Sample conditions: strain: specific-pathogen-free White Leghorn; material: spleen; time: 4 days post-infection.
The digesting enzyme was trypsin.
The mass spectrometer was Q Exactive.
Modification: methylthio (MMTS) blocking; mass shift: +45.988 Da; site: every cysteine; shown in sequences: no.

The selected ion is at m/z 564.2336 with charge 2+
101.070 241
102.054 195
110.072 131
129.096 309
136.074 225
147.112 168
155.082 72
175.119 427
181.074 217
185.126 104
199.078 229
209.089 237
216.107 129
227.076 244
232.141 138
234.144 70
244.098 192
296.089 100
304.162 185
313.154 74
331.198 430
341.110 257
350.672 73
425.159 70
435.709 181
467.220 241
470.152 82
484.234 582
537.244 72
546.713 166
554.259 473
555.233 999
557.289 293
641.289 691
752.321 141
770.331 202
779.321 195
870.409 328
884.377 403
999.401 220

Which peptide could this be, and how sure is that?
QDNESSYER [high, 99%]

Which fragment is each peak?
a1 101.070, immonium E 102.054, immonium Y 136.074, y1 175.119, y2 304.162, b3-NH3 341.110, y3 467.220, b4-NH3 470.152, y4 554.259, precursor-H2O++ 555.233, y5 641.289, y6-H2O 752.321, y6 770.331, y7 884.377, y8 999.401

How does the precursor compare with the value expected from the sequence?
The deviation from the calculated m/z of 564.2336 is 0.0 ppm.

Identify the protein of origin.
Heteroous nuclear ribonucleoprotein U like 1 (HNRNPUL1, A0A8V0Y631), residues 78 to 86.

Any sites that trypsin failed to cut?
The peptide contains none.

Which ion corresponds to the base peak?
What appears at m/z 555.233 is precursor-H2O++, namely the whole peptide after loss of water.